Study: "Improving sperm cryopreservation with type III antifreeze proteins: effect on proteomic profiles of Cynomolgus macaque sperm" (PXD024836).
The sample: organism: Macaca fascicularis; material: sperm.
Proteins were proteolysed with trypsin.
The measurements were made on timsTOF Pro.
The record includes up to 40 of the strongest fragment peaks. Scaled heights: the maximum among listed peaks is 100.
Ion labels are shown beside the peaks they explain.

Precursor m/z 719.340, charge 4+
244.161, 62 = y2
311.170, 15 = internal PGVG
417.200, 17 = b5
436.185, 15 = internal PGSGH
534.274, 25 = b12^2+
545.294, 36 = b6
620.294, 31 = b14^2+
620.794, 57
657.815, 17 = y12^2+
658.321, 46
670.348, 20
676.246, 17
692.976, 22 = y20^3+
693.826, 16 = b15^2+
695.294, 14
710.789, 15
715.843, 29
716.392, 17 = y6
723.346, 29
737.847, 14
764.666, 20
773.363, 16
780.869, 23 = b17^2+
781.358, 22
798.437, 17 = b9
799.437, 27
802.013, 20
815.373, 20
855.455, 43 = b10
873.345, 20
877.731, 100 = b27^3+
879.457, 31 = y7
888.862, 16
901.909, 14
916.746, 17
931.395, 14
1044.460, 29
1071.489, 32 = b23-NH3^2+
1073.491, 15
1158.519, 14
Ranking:
1) KGSSGKPGVGPDGDFSSPGSGHYMLLDPK (high)
Chemical formula: C125H192N34O42S; Theoretical neutral mass: 2873.3654 Da; Share of listed intensity explained: 51%; Backbone bonds with an ion: 11 of 28; Precursor neutral mass: 2873.331 Da; Residues the ladder does not order: K1-G5, P7-V9, P11-D12, G13-D14, P18-H22, M24-D27, P28-K29